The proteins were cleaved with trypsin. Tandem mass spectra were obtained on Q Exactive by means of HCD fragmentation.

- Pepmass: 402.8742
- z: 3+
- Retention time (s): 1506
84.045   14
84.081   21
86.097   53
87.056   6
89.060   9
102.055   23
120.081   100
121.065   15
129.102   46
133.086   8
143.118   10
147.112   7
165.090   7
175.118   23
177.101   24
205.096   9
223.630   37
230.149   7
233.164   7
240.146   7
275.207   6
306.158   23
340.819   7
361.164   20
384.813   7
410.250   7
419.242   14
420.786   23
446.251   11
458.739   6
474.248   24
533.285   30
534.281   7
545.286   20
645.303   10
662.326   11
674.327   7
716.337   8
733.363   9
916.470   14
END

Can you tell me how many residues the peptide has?
Peptide length = 10 residues.

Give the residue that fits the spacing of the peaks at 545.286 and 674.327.
Peak-to-peak difference 129.041; matches glutamate (E), residue mass 129.043.

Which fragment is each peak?
imm. E-18 = 84.045, imm. L/I = 86.097, imm. N = 87.056, imm. E = 102.055, y(1) = 175.118, b(2)-64 = 240.146, y(2) = 306.158, b(3) = 361.164, b(4)-64 = 410.250, y(3) = 419.242, a(4) = 446.251, b(4) = 474.248, y(4) = 533.285, b(5) = 545.286, y(5)-17 = 645.303, y(5) = 662.326, b(6) = 674.327, y(6)-17 = 716.337, y(6) = 733.363

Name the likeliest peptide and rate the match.
RM[+15.9949]GIAENLMR (prob. 99%)

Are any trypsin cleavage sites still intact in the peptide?
Yes, 1; the enzyme did not cut after R1.

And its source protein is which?
N-terminal acetyltransferase A complex catalytic subunit ARD1 (ARD1, P07347), residues 126 to 135.